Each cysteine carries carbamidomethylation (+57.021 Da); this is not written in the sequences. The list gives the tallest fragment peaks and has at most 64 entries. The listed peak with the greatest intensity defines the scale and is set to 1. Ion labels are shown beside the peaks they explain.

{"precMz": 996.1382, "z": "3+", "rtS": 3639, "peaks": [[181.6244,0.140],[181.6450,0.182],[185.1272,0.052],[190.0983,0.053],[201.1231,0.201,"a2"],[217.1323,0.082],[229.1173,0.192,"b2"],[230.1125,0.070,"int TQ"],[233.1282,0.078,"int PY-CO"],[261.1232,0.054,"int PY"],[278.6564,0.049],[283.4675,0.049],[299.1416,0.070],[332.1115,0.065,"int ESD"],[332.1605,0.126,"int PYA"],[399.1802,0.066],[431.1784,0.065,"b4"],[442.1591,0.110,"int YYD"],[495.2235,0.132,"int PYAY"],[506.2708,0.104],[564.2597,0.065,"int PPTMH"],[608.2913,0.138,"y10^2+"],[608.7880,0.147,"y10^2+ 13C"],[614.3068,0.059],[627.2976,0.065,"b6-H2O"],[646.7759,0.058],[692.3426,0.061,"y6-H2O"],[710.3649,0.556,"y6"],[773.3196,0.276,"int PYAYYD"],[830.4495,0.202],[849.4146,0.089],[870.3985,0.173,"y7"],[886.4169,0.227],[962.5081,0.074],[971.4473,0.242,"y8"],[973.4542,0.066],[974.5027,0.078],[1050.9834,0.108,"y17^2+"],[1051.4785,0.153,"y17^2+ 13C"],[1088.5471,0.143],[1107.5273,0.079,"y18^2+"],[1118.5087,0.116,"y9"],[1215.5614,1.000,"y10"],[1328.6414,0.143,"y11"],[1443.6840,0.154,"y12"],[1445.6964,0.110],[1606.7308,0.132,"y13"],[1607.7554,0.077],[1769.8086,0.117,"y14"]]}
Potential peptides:
1. VESDLTQLPYAYYDLPFTCPPTMHK - secure
PTMs: only the fixed ones; Formula: C137H200N30O41S2; Calculated mass: 2985.3929 Da; Matched intensity: 70%; Bond coverage: 13 of 24; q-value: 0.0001; Organism: Saccharomyces cerevisiae

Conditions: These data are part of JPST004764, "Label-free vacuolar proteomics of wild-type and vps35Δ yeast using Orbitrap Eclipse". Source organism: Saccharomyces cerevisiae. Recorded for this sample: strain: BY4741; material: isolated vacuoles; genotype: vps35 deletion; time: stationary phase. Proteins were cut into peptides with trypsin. Instrument = Orbitrap Eclipse; fragmentation = HCD.